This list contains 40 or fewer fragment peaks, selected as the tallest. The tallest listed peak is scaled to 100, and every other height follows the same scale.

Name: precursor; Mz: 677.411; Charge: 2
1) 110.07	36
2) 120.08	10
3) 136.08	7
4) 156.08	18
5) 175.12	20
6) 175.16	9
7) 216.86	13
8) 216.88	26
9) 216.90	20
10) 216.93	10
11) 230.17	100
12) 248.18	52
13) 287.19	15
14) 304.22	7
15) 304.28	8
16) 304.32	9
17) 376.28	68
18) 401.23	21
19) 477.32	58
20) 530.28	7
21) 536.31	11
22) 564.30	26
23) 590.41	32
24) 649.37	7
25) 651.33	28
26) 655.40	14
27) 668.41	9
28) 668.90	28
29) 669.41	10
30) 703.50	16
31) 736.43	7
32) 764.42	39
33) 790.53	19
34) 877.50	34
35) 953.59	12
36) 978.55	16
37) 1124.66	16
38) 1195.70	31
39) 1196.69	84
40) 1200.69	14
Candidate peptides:
#1 [TMT6plex]-GNYSLITK[TMT6plex]: 0.50
#2 [TMT6plex]-GNYSLLTK[TMT6plex]: 0.50
Precursor neutral mass: 1352.807 Da
What each peak is (best match): {"immonium Y": 136.08, "intact tag": 230.17, "b1+": 287.19, "y1+": 376.28, "b2+": 401.23, "y2+": 477.32, "a3+": 536.31, "b3+": 564.30, "y3+": 590.41, "b4+": 651.33, "precursor-H2O++": 668.41, "precursor-NH3++": 668.90, "y4+": 703.50, "b5+": 764.42, "y5+": 790.53, "b6+": 877.50, "y6+": 953.59, "b7+": 978.55}

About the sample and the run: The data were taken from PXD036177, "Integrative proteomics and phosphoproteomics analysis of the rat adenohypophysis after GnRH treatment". This one is from Rattus norvegicus. The sample: material: adenohypophysis; multiplexed conditions: negative control and GnRH (gonadorelin) treated. For digestion, trypsin was used. These are HCD spectra acquired on Q Exactive HF.